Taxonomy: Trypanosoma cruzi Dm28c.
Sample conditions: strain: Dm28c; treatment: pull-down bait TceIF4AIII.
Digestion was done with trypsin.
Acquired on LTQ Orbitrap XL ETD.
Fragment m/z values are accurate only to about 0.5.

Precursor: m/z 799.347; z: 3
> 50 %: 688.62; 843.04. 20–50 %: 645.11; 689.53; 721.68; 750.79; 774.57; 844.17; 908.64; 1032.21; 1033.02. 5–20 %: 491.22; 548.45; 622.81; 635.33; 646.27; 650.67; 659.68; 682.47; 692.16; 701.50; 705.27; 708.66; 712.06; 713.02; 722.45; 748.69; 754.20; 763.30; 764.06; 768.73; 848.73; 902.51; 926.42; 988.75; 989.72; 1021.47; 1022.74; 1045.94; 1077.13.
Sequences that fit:
  FSVSC(cam)MHGDMPQAERDEIMR - high
Modified residues: carbamidomethylation on C5; Elemental formula: C97H154N30O33S4; Monoisotopic mass: 2395.0177 Da; Bonds covered: 10 of 19; From protein: Probable eukaryotic initiation factor 4A (TCDM_08391, V5ASE8); Location: 286-305; Protein's organism: Trypanosoma cruzi; Residues the ladder does not order: F1-V3, G8-D9, P11-D16, M19-R20
Fragment matches: 548.45 (y4+), 622.81 (y10++), 774.57 (y13++), 843.04 (y14++), 908.64 (y15++), 988.75 (y16++), 1032.21 (y17++), 1021.47 (b9+), 989.72 (b17++), 1045.94 (b18++), 688.62 (y11++ or y17+++)